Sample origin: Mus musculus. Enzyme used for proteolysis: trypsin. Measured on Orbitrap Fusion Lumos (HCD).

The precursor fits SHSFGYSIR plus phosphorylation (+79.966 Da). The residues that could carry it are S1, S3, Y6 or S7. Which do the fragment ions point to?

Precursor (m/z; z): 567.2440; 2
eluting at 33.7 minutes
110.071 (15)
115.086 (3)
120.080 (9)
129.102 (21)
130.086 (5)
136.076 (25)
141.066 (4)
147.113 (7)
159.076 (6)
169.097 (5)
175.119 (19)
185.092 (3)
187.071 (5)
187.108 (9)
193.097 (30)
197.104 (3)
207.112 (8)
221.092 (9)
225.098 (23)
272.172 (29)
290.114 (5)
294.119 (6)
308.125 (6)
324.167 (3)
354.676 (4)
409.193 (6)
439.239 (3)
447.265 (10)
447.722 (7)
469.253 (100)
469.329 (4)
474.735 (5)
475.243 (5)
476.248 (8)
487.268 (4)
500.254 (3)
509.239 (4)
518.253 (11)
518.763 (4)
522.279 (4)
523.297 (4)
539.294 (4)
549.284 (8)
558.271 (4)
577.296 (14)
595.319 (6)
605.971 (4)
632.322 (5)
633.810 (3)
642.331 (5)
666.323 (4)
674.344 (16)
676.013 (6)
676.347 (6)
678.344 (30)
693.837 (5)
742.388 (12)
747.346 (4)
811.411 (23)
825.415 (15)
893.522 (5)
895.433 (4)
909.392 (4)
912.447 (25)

It is S3, and not S1, that fits b2+ at 225.098 and y7+ at 909.392. S3, not Y6, is consistent with y5+ at 595.319 and y6+ at 742.388. Ion evidence (y5+ at 595.319 and y6+ at 742.388) fits S3, not S7. Answer: S3 (SHS[+79.9663]FGYSIR).

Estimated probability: 99%
Matched peaks: 110.071 = imm H | 120.080 = imm F | 136.076 = imm Y | 175.119 = y1+ | 197.104 = a2+ | 225.098 = b2+ | 290.114 = internal GYS-H2O | 294.119 = b3-H3PO4+ | 308.125 = internal GYS | 474.735 = y8-H3PO4++ | 518.253 = parent-H3PO4++ | 595.319 = y5+ | 742.388 = y6+ | 811.411 = y7-H3PO4+ | 909.392 = y7+